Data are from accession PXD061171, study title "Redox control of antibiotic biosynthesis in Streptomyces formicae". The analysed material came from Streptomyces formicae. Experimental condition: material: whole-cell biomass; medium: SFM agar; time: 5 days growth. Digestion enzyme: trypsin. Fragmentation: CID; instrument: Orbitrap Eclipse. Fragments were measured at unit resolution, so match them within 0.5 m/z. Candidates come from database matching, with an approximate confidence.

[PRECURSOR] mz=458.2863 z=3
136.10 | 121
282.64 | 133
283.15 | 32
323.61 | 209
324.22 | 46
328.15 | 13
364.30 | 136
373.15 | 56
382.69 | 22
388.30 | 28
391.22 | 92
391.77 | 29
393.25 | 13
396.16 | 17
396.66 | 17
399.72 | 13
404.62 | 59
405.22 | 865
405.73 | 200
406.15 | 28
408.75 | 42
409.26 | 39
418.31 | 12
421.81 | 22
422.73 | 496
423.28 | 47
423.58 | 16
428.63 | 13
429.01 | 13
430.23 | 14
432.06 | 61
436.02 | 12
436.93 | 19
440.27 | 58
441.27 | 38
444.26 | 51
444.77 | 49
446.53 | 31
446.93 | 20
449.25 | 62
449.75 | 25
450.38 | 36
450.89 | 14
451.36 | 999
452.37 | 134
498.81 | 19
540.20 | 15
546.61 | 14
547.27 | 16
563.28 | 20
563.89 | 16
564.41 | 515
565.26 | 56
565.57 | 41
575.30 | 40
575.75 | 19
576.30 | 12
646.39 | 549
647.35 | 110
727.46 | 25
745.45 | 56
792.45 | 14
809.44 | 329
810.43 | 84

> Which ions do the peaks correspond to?
| m/z | ion |
|---|---|
| 451.36 | y1 |
| 405.22 | b5^2 |
| 646.39 | b4 |
| 564.41 | y2 |
| 809.44 | b5 |
| 323.61 | b4^2 |
| 364.30 | y3^2 |
| 452.37 | y1 M+1 |
| 282.64 | y2^2 |
| 136.10 | imm. Y |
| 647.35 | b4 M+1 |
| 391.22 | y4-NH3^2 or y4-H2O^2 |
| 810.43 | b5 M+1 |
| 565.26 | y2 M+1 |
| 575.30 | b3 |
| 727.46 | y3 |

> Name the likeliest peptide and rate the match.
- (tmtpro)-GVNAYLK(tmtpro) - very likely, 90%

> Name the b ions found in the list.
b3, b4 and b5.

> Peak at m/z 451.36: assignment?
The peak at m/z 451.36 is assigned to y1, which represents the last residue (K), charge 1+.

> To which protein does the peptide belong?
Penicillin amidase (KY5_3385c, A0A291QA90), residues 160 to 166.